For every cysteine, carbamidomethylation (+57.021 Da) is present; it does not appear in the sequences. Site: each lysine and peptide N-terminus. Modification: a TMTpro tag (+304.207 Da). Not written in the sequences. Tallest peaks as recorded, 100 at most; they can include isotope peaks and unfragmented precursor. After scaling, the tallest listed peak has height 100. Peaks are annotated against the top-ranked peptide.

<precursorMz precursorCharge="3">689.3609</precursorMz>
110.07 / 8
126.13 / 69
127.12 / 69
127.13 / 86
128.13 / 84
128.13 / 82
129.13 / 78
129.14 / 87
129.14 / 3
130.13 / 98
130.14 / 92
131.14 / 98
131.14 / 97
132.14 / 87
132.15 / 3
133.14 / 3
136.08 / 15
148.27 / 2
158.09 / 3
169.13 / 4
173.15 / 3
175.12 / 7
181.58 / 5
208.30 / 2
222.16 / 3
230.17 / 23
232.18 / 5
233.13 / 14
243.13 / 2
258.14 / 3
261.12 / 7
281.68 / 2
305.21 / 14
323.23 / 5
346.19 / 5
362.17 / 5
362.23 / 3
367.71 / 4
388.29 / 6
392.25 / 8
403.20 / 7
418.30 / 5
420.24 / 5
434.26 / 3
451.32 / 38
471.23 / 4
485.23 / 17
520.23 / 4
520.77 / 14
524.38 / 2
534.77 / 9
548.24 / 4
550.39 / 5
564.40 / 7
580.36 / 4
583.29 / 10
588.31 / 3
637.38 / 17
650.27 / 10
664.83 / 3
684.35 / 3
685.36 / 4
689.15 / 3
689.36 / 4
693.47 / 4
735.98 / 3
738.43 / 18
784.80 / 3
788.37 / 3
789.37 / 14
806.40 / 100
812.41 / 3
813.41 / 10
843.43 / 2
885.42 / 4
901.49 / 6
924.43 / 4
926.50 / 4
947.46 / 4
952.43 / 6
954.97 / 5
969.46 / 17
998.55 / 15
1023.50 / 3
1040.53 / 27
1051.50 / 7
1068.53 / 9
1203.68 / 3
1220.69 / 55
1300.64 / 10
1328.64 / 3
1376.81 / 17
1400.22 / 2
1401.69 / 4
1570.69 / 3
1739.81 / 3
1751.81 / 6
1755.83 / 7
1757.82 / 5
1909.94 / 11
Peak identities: [(126.13, "reporter ion"), (127.12, "reporter ion"), (127.13, "reporter ion"), (128.13, "reporter ion"), (128.13, "reporter ion"), (129.13, "reporter ion"), (129.14, "reporter ion"), (129.14, "reporter ion"), (130.13, "reporter ion"), (130.14, "reporter ion"), (131.14, "reporter ion"), (131.14, "reporter ion"), (132.14, "reporter ion"), (132.15, "reporter ion"), (133.14, "reporter ion"), (136.08, "imm(Y)"), (233.13, "int(PY-CO)"), (261.12, "int(PY)"), (281.68, "y2-H2O^2"), (305.21, "tag ion"), (346.19, "b3^2"), (362.17, "int(PYT)"), (392.25, "a1"), (420.24, "b1"), (451.32, "y1"), (485.23, "b5^2"), (534.77, "b6^2"), (548.24, "int(PYTGE)"), (580.36, "y2"), (583.29, "b7^2"), (637.38, "y3"), (664.83, "b8^2"), (689.36, "p^3"), (738.43, "y4"), (789.37, "b4-NH3"), (806.40, "b4"), (901.49, "y5"), (952.43, "b5-NH3"), (969.46, "b5"), (998.55, "y6"), (1040.53, "a6"), (1051.50, "b6-NH3"), (1068.53, "b6"), (1300.64, "a8"), (1328.64, "b8")]
Proposed peptide: DRDDYVPYTGEK 0.99
Mods: only the fixed ones; Monoisotopic mass: 2065.0613 Da; Mass error: -0.2 ppm; Backbone bonds with an ion: 10 of 11; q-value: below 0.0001; Protein: Tropomodulin-3 (Tmod3, Q9JHJ0); Order not shown by the fragments: R2-D3

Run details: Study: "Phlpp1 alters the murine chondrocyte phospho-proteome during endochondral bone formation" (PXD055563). The sample was taken from Mus musculus. Conditions of this sample: material: chondrocytes; extract: total protein (unenriched); fraction: 05. Protease: trypsin. Instrument used: Orbitrap Fusion Lumos.